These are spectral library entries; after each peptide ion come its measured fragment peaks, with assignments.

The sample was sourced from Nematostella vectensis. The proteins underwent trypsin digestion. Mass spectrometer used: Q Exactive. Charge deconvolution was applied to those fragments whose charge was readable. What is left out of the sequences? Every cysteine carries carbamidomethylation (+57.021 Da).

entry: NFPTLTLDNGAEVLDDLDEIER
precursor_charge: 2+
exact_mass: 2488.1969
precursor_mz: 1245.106
mz: [2228.086,1702.775,1117.540,1473.713,2489.253,1004.450,1216.606,2211.079,1916.911,889.425,1587.753,1917.941,234.122,1815.835,1345.644,546.287,641.350,1918.911,262.118,395.229,774.401,175.119,181.098,294.182,1232.666,674.346,304.162,199.108,661.318,2471.192,1346.666,413.240,359.171,1416.681,1111.562,417.243,312.190,1228.578,555.291,2030.911,1510.208,1220.060,528.277,1980.587,171.113,1109.564,442.208,266.079,526.321,538.270,755.382,573.304,1258.529,234.103,508.314,552.274,576.272,623.337,867.431,696.139,521.158,228.134,773.997,332.164]
i: [100,87,66,54,39,38,38,32,28,28,27,27,26,25,25,22,18,17,17,16,15,14,13,13,11,11,10,10,10,10,10,7,6,6,5,5,5,5,5,4,4,4,4,4,4,4,4,4,4,4,4,4,4,4,3,3,3,3,3,3,3,3,3,3]
label: ["y20","y15","y9","y13",null,"y8","y10","y20-NH3","y17","y7","y14",null,"a2","y16","y11","y4","int. PTLTLD",null,"b2",null,"y6","y1","int. PT-H2O","int. PTL-H2O",null,"b6","y2","int. PT","y5",null,null,"int. PTLT","b3","y12",null,"y3","int. PTL",null,"b5-H2O",null,null,null,"y4-H2O",null,"int. PT-CO",null,"b4-H2O",null,"int. PTLTL",null,null,"b5",null,null,null,null,null,null,null,null,null,null,null,null]
P(correct): 0.99

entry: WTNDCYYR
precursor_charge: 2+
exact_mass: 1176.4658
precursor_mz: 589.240
mz: [159.092,965.467,185.165,86.097,890.345,136.076,991.390,661.275,175.119,674.347,130.065,213.159,170.060,802.406,129.102,132.081,338.182,776.302,181.097,934.425,292.129,120.081,271.107,501.247,260.139,417.246,546.288,304.160,242.128,215.117,216.113,133.043,288.134,722.388,539.801,243.111,101.071,170.096,131.118,483.240,242.150,144.080,873.319,272.170,474.723,275.102,187.086,785.377,392.702,437.720,84.045,84.081,249.160,517.205,500.173,553.170,1001.376,581.226,572.721,225.123,199.087,119.050,1104.953,340.418]
i: [100,72,67,65,56,41,39,33,33,32,31,25,22,21,18,17,15,14,13,12,12,11,11,11,10,10,10,9,9,9,5,4,4,4,4,4,4,4,4,4,3,3,3,3,3,3,3,3,3,3,3,3,3,3,3,3,3,3,3,2,2,2,2,2]
label: ["Imm-W",null,null,null,"y6","Imm-Y","y7","y4","y1",null,null,null,null,null,null,null,"y2","y5",null,null,null,null,null,"y3","a2",null,null,null,null,null,null,"Imm-C(cam)","b2",null,null,null,null,null,null,null,null,null,"y6-NH3",null,null,null,null,null,null,null,null,null,null,"b4","b4-NH3","int. NDCY",null,null,null,null,null,null,null,null]
P(correct): 0.99

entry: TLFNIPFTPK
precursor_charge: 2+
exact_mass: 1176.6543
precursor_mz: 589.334
mz: [187.144,963.530,215.139,244.166,262.119,120.081,816.460,86.097,346.176,345.213,702.418,101.071,328.165,245.129,375.202,571.321,720.372,226.155,129.102,143.118,476.249,84.081,431.227,233.165,147.113,330.180,545.312,362.207,327.202,573.308,197.128,580.811,200.139]
i: [100,34,33,21,21,19,15,12,11,9,8,7,5,5,5,4,4,4,3,3,3,3,2,2,2,1,1,1,1,1,1,1,1]
label: ["a2","y8","b2","y2","int. FN","Imm-F","y7","Imm-L/I","int. PFT","y3","y6",null,"int. PFT-H2O","int. PF","int. LFN","b5-H2O",null,"y2-H2O","y1-H2O",null,"b4","Imm-K-NH3",null,null,"y1",null,null,"b3","y3-H2O",null,"b2-H2O",null,null]
P(correct): 0.99

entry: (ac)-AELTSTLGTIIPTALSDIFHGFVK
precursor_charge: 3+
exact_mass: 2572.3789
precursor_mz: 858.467
mz: [1431.759,457.230,243.098,356.181,254.150,609.288,1049.537,272.160,526.248,215.139,1544.847,439.219,385.246,328.187,847.467,587.329,187.145,253.217,1434.757,740.387,627.294,508.239,1261.677,656.364,199.180,734.399,982.502,367.235,468.280,773.429,1162.623,197.130,450.272,1123.551,357.252,945.539,532.495,537.307,908.999,185.129,532.568,233.128,339.239,353.186,1011.549,326.171,684.667,764.368,201.123,228.134,344.353,269.394,319.140,415.026]
i: [100,21,17,16,11,11,8,7,5,5,5,5,5,3,3,3,3,3,3,3,3,2,2,2,2,2,2,2,2,2,2,2,2,2,2,2,2,2,2,2,2,2,2,2,2,1,1,1,1,1,1,1,1,1]
label: ["y13","b4","b2","b3","int. TLG-H2O",null,"y9","int. TLG","b5-H2O","int. LT","y14","b4-H2O","int. LGTI","a3",null,"y5","int. LT-CO",null,null,"b7-H2O","b6-H2O",null,null,null,null,"y6",null,null,null,null,"y10","y3++","y4",null,null,null,null,null,null,"int. AL",null,null,null,null,null,null,null,null,"int. LS",null,null,null,null,null]
P(correct): 0.99

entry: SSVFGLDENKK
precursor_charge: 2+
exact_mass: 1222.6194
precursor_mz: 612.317
mz: [1223.632,950.493,136.076,803.423,1557.694,256.129,249.160,1049.565,1055.510,1670.771,1539.678,458.272,1428.651,789.409,274.140,633.321,175.071,918.449,746.404,1206.618,147.113,200.140,219.149,129.102,1519.842,277.155,147.076,888.392,518.292,1180.635,870.420,175.119,226.118,688.364,228.135,771.356,640.255,130.086,389.250,404.123,657.815,998.473,177.102,563.317,1100.435,445.199,569.305,587.314,133.043,786.404,568.794,402.213,444.699,393.212,475.817,981.454,247.145,141.102,657.358,805.415,275.079,709.899,275.206,373.187]
i: [100,88,64,55,43,41,39,32,30,20,19,17,15,14,14,12,12,11,10,8,8,8,7,7,7,7,6,6,5,5,5,4,4,4,4,4,4,4,4,4,3,3,2,2,2,2,2,2,2,2,2,2,2,2,2,2,1,1,1,1,1,1,1,1]
label: ["parent","y8",null,"y7",null,"b3-H2O",null,"y9",null,null,null,null,null,null,"b3","y5","b2",null,"y6",null,"y1",null,null,"y1-H2O",null,null,"a2",null,"y4",null,null,null,null,null,null,null,null,"y1-NH3","y3",null,null,null,null,null,null,null,null,null,null,"y7-NH3","y10++","y7++",null,"y7-H2O++",null,null,null,null,null,null,null,null,"y2",null]
P(correct): 0.99